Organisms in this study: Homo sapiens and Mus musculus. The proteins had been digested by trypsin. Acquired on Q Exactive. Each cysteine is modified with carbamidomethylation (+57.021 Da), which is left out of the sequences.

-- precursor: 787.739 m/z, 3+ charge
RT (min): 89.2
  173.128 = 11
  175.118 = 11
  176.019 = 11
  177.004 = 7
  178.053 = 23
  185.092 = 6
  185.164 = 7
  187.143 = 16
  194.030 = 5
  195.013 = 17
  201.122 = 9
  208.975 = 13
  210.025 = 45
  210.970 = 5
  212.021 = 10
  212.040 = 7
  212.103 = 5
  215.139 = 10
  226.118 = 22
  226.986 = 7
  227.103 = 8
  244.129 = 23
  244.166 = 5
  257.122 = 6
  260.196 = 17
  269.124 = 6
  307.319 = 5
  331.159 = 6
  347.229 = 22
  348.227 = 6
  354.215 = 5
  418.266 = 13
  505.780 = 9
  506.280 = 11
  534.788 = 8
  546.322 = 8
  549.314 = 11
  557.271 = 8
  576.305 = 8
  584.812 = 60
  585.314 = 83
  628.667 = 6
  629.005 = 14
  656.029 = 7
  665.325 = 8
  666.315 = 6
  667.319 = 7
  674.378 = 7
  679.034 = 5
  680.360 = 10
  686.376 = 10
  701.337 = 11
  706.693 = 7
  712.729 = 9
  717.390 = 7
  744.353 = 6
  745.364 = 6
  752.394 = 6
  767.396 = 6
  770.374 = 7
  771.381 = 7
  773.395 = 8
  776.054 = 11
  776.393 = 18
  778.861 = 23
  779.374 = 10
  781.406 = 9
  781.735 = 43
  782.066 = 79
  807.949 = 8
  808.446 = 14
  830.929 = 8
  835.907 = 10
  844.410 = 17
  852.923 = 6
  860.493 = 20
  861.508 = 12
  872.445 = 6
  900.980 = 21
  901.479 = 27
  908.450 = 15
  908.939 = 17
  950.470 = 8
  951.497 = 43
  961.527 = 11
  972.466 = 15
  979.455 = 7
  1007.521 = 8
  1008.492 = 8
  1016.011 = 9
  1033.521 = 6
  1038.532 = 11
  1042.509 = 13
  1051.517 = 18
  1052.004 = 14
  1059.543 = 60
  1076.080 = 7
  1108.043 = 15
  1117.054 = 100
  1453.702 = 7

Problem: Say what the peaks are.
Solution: 260.196 (y2), 347.229 (y3), 418.266 (y4), 546.322 (y5), 674.378 (y6), 961.527 (y9), 807.949 (y15++), 900.980 (y17++), 951.497 (y18++), 1016.011 (y19++), 1059.543 (y20++), 706.693 (y20+++), 1117.054 (y21++), 244.129 (b2), 331.159 (b3), 665.325 (b12++), 744.353 (b14++), 844.410 (b16++), 908.450 (b17++), 972.466 (b18++), 1051.517 (b20++), 1108.043 (b21++), 201.122 (y4-NH3++), 1007.521 (y19-NH3++), 226.118 (b2-H2O), 227.103 (b2-NH3), 557.271 (b10-NH3++), 778.861 (b15-H2O++), 779.374 (b15-NH3++), 835.907 (b16-NH3++), 1042.509 (b20-H2O++), 781.735 (p-H2O+++), 782.066 (p-NH3+++), 257.122 (int QQ), 808.446 (y15++ 13C), 901.479 (y17++ 13C)

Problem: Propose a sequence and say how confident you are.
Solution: KDSETGENIRQAASSLQQASLK [high]